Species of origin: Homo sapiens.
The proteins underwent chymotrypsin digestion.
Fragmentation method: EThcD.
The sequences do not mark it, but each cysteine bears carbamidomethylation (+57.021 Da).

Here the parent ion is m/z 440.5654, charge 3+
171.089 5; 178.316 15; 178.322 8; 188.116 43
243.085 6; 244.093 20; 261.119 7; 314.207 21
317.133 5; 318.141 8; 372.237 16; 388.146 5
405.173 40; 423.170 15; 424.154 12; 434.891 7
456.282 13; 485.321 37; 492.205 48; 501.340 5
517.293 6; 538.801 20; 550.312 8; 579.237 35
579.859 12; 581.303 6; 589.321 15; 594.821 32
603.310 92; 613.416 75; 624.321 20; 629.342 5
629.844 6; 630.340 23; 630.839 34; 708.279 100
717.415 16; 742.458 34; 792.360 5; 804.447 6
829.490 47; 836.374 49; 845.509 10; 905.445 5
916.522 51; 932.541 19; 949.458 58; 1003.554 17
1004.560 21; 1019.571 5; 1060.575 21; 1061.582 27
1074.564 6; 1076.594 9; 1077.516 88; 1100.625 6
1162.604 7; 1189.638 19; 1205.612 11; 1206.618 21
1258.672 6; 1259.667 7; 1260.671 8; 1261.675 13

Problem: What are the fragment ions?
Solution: c7 = 708.279 | c11^2 = 603.310 | c10 = 1077.516 | z5 = 613.416 | c9 = 949.458 | z8 = 916.522 | c8 = 836.374 | c5 = 492.205 | z7 = 829.490 | c4 = 405.173 | z4 = 485.321 | c6 = 579.237 | z6 = 742.458 | z11^2 = 594.821 | z10+H = 1061.582 | z9+H = 1004.560 | z10 = 1060.575 | b2 = 244.093 | y10^2 = 538.801 | z11+H = 1189.638 | y8 = 932.541 | z9 = 1003.554 | z3 = 372.237 | c11 = 1205.612 | y7 = 845.509 | y10 = 1076.594 | c3 = 318.141 | c2 = 261.119 | prec-NH3^3 = 434.891 | y9 = 1019.571 | c3-H = 317.133 | b4 = 388.146 | y4 = 501.340

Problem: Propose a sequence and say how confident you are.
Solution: DQGSSSEKIQKL
Est. probability: 99%

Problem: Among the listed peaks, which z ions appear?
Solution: z3, z4, z5, z6, z7, z8, z9, z10 and z11.

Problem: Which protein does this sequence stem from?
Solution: Chymotrypsinogen A (P00766, Bos taurus), residues 72 to 83.

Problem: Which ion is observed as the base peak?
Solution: It is c7 at m/z 708.279: the first 7 residues (DQGSSSE), charge 1+.

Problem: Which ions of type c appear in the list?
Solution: c2, c3, c4, c5, c6, c7, c8, c9, c10 and c11.